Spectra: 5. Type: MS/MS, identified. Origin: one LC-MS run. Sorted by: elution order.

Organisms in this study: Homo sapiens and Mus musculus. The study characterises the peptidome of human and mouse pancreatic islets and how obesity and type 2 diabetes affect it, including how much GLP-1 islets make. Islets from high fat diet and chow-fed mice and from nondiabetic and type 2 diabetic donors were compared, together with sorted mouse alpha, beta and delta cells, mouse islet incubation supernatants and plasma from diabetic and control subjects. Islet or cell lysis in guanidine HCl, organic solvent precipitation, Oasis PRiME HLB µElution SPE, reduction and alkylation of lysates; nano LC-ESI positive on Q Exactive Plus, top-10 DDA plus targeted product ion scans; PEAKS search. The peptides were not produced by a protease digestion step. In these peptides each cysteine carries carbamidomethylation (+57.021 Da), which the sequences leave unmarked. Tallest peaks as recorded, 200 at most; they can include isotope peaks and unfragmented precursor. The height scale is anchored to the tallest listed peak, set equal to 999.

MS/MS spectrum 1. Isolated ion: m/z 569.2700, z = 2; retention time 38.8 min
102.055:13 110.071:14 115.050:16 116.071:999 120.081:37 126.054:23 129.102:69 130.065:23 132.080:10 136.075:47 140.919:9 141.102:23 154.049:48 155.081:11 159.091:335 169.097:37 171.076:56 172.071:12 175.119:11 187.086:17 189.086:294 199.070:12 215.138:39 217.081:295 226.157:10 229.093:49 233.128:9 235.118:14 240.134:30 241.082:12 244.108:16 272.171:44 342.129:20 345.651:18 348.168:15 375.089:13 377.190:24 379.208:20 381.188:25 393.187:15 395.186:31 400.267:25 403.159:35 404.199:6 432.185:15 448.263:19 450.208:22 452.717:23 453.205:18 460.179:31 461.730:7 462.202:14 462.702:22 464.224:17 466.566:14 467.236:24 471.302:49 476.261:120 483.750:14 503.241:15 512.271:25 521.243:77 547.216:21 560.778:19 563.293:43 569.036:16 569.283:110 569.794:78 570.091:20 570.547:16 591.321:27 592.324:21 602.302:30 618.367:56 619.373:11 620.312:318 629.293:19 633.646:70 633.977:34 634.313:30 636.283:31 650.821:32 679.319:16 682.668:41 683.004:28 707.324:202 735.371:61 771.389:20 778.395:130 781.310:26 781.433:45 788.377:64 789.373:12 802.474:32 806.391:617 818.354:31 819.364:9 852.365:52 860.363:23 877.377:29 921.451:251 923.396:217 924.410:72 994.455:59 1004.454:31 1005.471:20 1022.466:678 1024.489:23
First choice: SEWGSPHAAVP
Certainty: probable, 95%
Could also be: nothing close
Chemical formula: C51H72N14O16
Precursor error: +0.3 ppm
Explained intensity: 51%
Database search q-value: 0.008
Fragment ions: 102.06 Imm-E | 110.07 Imm-H | 116.07 y1 | 159.09 Imm-W | 189.09 a2 | 199.07 b2-H2O | 215.14 y2 | 217.08 b2 | 235.12 int(PH) | 244.11 int(WG) | 377.19 int(PHAA) | 379.21 int(HAAV) | 393.19 int(SPHA) | 403.16 b3 | 432.19 a4 | 460.18 b4 | 462.20 b9 2+ | 476.26 int(PHAAV) | 547.22 b5 | 591.32 y6 | 592.32 y6 isotope | 735.37 y8 | 852.37 b8 | 921.45 y9 | 923.40 b9 | 1004.45 b10-H2O | 1022.47 b10

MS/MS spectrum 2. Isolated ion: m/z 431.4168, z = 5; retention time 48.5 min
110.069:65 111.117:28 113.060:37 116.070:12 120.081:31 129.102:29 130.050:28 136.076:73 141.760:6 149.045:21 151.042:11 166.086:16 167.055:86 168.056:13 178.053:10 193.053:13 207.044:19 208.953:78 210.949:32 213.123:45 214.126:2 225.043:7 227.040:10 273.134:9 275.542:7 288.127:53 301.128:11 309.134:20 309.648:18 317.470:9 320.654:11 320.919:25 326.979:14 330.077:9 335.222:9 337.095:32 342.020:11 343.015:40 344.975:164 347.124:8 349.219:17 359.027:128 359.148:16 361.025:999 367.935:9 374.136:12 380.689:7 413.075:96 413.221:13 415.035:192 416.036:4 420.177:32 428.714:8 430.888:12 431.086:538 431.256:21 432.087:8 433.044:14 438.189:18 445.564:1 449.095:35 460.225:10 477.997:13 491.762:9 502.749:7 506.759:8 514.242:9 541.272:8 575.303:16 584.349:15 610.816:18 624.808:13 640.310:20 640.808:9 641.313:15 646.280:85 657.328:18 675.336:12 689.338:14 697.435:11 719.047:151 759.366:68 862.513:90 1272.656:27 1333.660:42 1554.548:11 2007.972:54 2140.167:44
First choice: HYHHALPPSRHYPGREAQ
Certainty: probable, 90%
Could also be: nothing close
Chemical formula: C96H137N33O25
Precursor error: +0.6 ppm
Explained intensity: 14%
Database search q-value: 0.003
Fragment ions: 110.07 Imm-H | 130.05 y1-NH3 | 136.08 Imm-Y | 273.13 a2 | 288.13 b4 2+ | 301.13 b2 | 320.65 y6-NH3 2+ | 420.18 b3-H2O | 428.71 b7 2+ | 438.19 b3 | 640.31 y6-NH3 | 641.31 y6-NH3 isotope | 646.28 b5 | 657.33 y6 | 689.34 y12-NH3 2+ | 759.37 b6 | 1333.66 b11

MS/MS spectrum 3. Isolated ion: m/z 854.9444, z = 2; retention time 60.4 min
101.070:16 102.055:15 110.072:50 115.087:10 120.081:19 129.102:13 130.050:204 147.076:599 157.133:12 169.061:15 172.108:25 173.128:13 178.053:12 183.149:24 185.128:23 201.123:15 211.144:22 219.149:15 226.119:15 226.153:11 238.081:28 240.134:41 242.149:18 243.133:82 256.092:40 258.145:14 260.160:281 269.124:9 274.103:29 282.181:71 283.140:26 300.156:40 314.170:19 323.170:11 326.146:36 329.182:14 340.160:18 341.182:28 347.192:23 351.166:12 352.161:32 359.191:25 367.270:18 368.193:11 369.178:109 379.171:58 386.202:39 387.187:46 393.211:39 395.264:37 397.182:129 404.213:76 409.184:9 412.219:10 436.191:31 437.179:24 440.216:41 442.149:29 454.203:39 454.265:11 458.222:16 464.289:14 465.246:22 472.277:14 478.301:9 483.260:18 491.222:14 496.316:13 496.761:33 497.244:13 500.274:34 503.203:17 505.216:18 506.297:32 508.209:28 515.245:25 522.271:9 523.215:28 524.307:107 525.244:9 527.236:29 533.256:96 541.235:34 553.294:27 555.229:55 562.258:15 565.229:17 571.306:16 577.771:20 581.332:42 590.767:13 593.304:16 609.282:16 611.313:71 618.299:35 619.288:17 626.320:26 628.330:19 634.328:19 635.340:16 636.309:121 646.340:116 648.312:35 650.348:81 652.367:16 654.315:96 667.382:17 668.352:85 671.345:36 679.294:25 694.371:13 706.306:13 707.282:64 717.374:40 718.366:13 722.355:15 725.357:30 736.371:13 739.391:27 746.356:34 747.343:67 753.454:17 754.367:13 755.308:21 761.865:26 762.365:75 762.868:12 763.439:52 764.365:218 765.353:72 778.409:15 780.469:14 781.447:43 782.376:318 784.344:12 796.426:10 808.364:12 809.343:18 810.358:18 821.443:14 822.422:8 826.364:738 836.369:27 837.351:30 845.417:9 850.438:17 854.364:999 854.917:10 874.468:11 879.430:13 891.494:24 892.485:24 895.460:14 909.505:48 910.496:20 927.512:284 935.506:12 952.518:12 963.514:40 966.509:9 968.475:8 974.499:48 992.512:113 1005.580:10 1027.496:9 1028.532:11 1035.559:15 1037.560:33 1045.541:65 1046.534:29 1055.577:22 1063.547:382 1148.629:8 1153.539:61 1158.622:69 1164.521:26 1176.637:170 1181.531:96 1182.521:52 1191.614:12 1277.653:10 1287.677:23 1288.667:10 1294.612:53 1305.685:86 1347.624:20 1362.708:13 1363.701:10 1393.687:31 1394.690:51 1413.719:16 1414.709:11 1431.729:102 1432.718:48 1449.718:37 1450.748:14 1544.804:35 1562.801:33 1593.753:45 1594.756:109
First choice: GGGPGAGSLQPLALEGSLQ
Certainty: secure, 99%
Could also be: nothing close
Chemical formula: C73H121N21O26
Precursor error: -2.9 ppm
Explained intensity: 50%
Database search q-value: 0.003
Fragment ions: 101.07 Imm-Q | 102.06 Imm-E | 130.05 y1-NH3 | 147.08 y1 | 157.13 int(LA-CO) | 173.13 int(SL-CO) | 183.15 int(PL-CO) | 185.13 int(LA) | 201.12 int(SL) | 211.14 int(PL) | 226.12 int(QP) | 240.13 int(GSL-H2O) | 242.15 y2-H2O | 243.13 y2-NH3 | 256.09 int(EGS-H2O) | 258.15 int(GSL) | 260.16 y2 | 269.12 b4 | 274.10 int(EGS) | 282.18 int(PLA) | 283.14 int(GPGA) | 300.16 int(LEG) | 314.17 int(ALE) | 326.15 b5 | 329.18 y3-H2O | 347.19 y3 | 379.17 b6-H2O | 386.20 y4-H2O | 387.19 y4-NH3 | 395.26 int(PLAL) | 397.18 b6 | 404.21 y4 | 436.19 b7-H2O | 454.20 b7 | 515.25 y5-H2O | 524.31 int(PLALE) | 533.26 y5 | 541.24 b8 | 581.33 int(PLALEG) | 626.32 a9 | 628.33 y6-H2O | 636.31 b9-H2O | 646.34 y6 | 654.32 b9 | 717.37 y7 | 764.37 b10-H2O | 765.35 b10-NH3 | 782.38 b10 | 879.43 b11 | 909.51 y9-H2O | 927.51 y9 | 974.50 b12-H2O | 992.51 b12 | 1035.56 a13 | 1037.56 y10-H2O | 1045.54 b13-H2O | 1055.58 y10 | 1063.55 b13 | 1158.62 b14-H2O | 1176.64 b14 | 1287.68 b15-H2O | 1305.69 b15 | 1362.71 b16 | 1363.70 b16 isotope | 1431.73 b17-H2O | 1449.72 b17 | 1544.80 b18-H2O | 1562.80 b18

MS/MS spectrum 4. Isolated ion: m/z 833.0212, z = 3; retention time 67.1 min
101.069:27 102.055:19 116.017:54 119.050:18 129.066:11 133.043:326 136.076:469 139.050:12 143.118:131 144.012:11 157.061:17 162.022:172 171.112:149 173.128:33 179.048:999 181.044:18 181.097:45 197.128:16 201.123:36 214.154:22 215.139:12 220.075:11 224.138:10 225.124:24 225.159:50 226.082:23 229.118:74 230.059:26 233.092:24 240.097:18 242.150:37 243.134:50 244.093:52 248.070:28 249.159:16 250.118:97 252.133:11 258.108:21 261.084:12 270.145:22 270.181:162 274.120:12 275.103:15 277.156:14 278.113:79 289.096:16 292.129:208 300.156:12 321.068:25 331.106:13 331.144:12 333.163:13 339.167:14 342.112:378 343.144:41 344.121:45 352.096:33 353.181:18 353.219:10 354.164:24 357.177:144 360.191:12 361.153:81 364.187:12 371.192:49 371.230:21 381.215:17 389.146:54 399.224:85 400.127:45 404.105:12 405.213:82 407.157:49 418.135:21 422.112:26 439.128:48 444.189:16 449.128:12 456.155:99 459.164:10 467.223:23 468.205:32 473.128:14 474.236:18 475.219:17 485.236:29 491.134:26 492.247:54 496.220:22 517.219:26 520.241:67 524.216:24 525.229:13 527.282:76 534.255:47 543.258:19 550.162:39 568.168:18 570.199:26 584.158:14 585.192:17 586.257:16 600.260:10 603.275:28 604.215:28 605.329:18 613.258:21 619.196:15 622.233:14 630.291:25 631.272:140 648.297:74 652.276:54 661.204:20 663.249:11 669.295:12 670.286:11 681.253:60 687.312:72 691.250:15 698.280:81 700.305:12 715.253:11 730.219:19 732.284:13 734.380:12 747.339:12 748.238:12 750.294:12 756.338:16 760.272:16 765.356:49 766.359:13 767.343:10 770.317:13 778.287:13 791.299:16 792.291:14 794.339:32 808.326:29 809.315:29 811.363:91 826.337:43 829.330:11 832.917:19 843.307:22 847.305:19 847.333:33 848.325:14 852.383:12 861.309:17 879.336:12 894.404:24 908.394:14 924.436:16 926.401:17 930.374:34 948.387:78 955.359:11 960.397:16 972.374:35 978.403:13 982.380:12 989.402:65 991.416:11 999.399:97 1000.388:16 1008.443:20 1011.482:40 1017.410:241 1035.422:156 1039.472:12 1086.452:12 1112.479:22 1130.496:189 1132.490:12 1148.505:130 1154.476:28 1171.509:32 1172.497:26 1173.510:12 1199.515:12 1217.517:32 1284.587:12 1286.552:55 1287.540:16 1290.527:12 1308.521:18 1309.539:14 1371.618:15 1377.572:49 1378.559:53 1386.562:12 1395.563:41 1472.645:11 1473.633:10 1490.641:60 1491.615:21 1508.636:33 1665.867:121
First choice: GIVEQCCTSICSLYQLENYC
Certainty: secure, 99%
Could also be: nothing close
Chemical formula: C103H161N27O37S4
Precursor error: -0.5 ppm
Explained intensity: 69%
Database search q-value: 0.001
Fragment ions: 101.07 Imm-Q | 102.06 Imm-E | 133.04 Imm-C(cam) | 136.08 Imm-Y | 143.12 a2 | 171.11 b2 | 173.13 int(SI-CO) | 179.05 y1 | 201.12 int(SI) | 214.15 int(QL-CO) | 215.14 int(LE-CO) | 220.08 int(CS-CO) | 225.12 int(LE-H2O) | 226.08 int(EN-H2O) | 229.12 int(VE) | 230.06 int(CS-H2O) | 240.10 int(EQ-H2O) | 242.15 int(QL) | 243.13 int(LE) | 244.09 int(EN) | 248.07 int(CS) | 249.16 int(LY-CO) | 250.12 int(NY-CO) | 258.11 int(EQ) | 270.18 b3 | 274.12 int(IC) | 277.16 int(LY) | 278.11 int(NY) | 289.10 int(QC) | 292.13 int(YQ) | 321.07 int(CC) | 339.17 int(VEQ-H2O) | 342.11 y2 | 343.14 int(SIC-H2O) | 353.18 int(QLE-H2O) | 357.18 int(VEQ) | 361.15 int(SIC) | 364.19 int(SLY) | 371.19 int(QLE) | 371.23 a4 | 381.22 b4-H2O | 389.15 int(ENY-H2O) | 399.22 b4 | 400.13 int(EQC-H2O) | 404.11 int(CCT-H2O) | 405.21 int(LYQ) | 407.16 int(ENY) | 418.14 int(EQC) | 422.11 int(CCT) | 439.13 y3-NH3 | 449.13 int(QCC) | 456.16 y3 | 474.24 int(ICSL) | 485.24 int(QLEN) | 492.25 int(SLYQ) | 520.24 int(LENY) | 524.22 int(CSLY) | 527.28 b5 | 534.26 int(YQLE) | 568.17 y4-NH3 | 585.19 y4 | 669.30 b6-H2O | 670.29 b6-NH3 | 681.25 y5-NH3 | 687.31 b6 | 698.28 y5 | 808.33 y6-H2O | 809.32 y6-NH3 | 826.34 y6 | 829.33 b7-H2O | 930.37 b8-H2O | 948.39 b8 | 972.37 y7-NH3 | 989.40 y7 | 1017.41 b9-H2O | 1035.42 b9 | 1130.50 b10-H2O | 1148.51 b10 | 1171.51 y9-H2O | 1172.50 y9-NH3 | 1173.51 y9-NH3 isotope | 1290.53 b11-H2O | 1395.56 b12 | 1490.64 b13-H2O | 1491.62 b13-NH3

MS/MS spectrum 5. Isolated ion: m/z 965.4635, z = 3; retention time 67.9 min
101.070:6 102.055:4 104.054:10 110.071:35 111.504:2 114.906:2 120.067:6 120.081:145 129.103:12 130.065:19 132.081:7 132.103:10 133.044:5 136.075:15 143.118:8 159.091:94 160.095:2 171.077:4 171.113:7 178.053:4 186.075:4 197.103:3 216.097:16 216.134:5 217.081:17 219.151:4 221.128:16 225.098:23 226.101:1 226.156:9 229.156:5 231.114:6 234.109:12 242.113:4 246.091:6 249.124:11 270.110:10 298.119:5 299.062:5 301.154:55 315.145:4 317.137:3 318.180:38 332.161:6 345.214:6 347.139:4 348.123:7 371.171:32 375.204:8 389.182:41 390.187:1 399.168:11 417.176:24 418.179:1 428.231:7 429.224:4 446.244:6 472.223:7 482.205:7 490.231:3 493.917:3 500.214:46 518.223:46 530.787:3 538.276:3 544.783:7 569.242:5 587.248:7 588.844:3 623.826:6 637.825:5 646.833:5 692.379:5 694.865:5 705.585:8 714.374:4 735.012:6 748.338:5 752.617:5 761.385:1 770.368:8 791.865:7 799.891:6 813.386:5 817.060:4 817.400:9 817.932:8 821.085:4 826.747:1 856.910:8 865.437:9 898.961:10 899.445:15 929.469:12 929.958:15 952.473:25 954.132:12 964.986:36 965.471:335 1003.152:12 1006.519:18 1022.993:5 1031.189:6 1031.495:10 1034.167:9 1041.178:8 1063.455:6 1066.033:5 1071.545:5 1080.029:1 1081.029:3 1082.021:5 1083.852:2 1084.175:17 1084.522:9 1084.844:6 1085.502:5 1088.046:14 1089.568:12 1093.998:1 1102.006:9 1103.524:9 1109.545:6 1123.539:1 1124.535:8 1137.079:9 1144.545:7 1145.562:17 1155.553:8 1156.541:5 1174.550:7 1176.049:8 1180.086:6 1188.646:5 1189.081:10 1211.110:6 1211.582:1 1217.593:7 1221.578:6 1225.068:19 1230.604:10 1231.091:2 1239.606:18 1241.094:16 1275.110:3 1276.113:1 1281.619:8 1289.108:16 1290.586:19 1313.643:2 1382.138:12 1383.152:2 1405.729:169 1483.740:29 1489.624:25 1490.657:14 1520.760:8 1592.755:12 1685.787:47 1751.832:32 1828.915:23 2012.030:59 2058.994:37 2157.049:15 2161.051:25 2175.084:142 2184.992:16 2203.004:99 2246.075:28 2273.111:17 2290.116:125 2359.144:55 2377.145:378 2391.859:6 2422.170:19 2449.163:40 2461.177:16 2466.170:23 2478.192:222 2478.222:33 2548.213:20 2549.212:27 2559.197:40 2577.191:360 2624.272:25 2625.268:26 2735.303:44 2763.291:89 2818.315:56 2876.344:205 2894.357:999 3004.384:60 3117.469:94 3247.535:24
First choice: (pyro)-QGTFTSDYSKYLDSRRAQDFVQWL
Certainty: secure, 99%
Could also be: nothing close
Chemical formula: C131H188N34O41
Precursor error: +0.5 ppm
Explained intensity: 63%
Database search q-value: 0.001
Fragment ions: 101.07 Imm-Q | 120.08 Imm-F | 132.10 y1 | 136.08 Imm-Y | 159.09 Imm-W | 160.10 Imm-W isotope | 216.13 int(SK) | 221.13 int(TF-CO) | 231.11 int(TF-H2O) | 242.11 a3 | 249.12 int(TF) | 270.11 b3 | 315.15 int(QW) | 318.18 y2 | 375.20 int(FVQ) | 389.18 a4 | 390.19 a4 isotope | 399.17 b4-H2O | 417.18 b4 | 418.18 b4 isotope | 428.23 y3-H2O | 446.24 y3 | 490.23 a5 | 500.21 b5-H2O | 518.22 b5 | 587.25 b6-H2O | 692.38 y5 | 694.87 y11-NH3 2+ | 898.96 y14 2+ | 1006.52 y16 2+ | 1088.05 y17 2+ | 1102.01 b19 2+ | 1145.56 y18 2+ | 1180.09 y19-H2O 2+ | 1189.08 y19 2+ | 1225.07 b21 2+ | 1230.60 y20-H2O 2+ | 1239.61 y20 2+ | 1289.11 b22 2+ | 1382.14 b23 2+ | 1405.73 y11 | 1489.62 b13 | 1520.76 y12 | 2012.03 y16 | 2175.08 y17 | 2184.99 b19-H2O | 2203.00 b19 | 2273.11 y18-NH3 | 2290.12 y18 | 2359.14 y19-H2O | 2377.15 y19 | 2449.16 b21 | 2461.18 y20-NH3 | 2478.19 y20 | 2549.21 a22 | 2559.20 b22-H2O | 2577.19 b22 | 2763.29 b23 | 2894.36 parent